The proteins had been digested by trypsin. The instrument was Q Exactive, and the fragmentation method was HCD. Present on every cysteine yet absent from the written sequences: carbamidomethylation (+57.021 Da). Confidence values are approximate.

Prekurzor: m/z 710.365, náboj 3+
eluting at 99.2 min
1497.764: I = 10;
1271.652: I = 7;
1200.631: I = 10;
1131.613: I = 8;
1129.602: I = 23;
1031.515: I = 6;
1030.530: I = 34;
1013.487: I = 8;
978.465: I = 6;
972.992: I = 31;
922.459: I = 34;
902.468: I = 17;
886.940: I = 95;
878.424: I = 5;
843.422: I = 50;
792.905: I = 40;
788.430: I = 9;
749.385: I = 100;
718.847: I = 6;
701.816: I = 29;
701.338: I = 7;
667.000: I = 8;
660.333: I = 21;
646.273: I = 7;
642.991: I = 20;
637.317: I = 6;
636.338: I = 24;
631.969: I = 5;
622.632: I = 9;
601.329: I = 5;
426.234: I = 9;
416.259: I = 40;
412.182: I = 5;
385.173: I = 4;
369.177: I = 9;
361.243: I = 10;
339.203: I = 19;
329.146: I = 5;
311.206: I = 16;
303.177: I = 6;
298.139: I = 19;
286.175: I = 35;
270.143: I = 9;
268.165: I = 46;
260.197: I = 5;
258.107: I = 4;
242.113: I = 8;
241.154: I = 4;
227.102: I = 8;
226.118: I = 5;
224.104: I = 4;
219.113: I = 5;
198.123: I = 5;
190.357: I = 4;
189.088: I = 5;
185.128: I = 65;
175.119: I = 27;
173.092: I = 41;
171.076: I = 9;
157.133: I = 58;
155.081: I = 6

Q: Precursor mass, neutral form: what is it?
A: Multiplying (m/z − 1.00728) by 3 gives a neutral mass of 2128.073 Da.

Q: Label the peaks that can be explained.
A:
175.12  y1 +R
303.18  y2 +Q
416.26  y3 +I
660.33  y5 +ED
788.43  y6 +K
902.47  y7 +N
1030.53  y8 +Q
1129.60  y9 +V
1200.63  y10 +A
636.34  y11 2+ +A
1497.76  y13 +PE
749.39  y13 2+
792.91  y14 2+ +S
843.42  y15 2+ +T
886.94  y16 2+ +S
922.46  y17 2+ +A
972.99  y18 2+ +T
185.13  b2 +LA
286.18  b3 +T
878.42  y16-NH3 2+
268.17  b3-H2O
339.20  b4-H2O
426.23  b5-H2O
157.13  a2
155.08  int AT-H2O
171.08  int ST-H2O
173.09  int AT
189.09  int ST
227.10  int PE
298.14  int PEA
369.18  int PEAA
385.17  int SPEA

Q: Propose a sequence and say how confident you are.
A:
  LATASTSPEAAVQNKEDIQR - 0.99

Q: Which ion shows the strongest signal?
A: m/z 749.385 is identified as y13 2+, representing the last 13 residues (PEAAVQNKEDIQR), charge 2+.